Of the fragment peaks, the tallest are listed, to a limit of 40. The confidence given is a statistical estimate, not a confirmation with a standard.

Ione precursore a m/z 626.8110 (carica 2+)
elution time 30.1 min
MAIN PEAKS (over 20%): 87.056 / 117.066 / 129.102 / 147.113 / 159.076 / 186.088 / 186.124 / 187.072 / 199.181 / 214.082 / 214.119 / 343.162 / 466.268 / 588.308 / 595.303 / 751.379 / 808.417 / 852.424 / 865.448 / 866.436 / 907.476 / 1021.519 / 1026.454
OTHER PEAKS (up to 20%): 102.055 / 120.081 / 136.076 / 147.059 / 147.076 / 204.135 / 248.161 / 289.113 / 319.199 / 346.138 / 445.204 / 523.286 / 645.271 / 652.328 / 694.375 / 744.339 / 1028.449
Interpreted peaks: 147.113 (y1) | 248.161 (y2) | 319.199 (y3) | 466.268 (y4) | 595.303 (y5) | 694.375 (y6) | 808.417 (y7) | 907.476 (y8) | 1021.519 (y9) | 346.138 (b3) | 445.204 (b4) | 129.102 (y1-H2O) | 214.082 (b2-H2O) | 117.066 (a1) | 343.162 (NVE internal) | 87.056 (immonium N) | 102.055 (immonium E) | 120.081 (immonium F)
Suggested sequence: [Carbamidomethyl]-SSNVNVEFATK [moderate]
Observed mass: 1251.607 Da

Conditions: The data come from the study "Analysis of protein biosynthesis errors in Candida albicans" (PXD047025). In terms of species, the sample is from Candida albicans. Recorded for this sample: strain: T0; genotype: wild type; material: cells; medium: YPD; time: exponential phase (OD 1.0-1.5). Digestion enzyme: trypsin. Spectrometer: Q Exactive.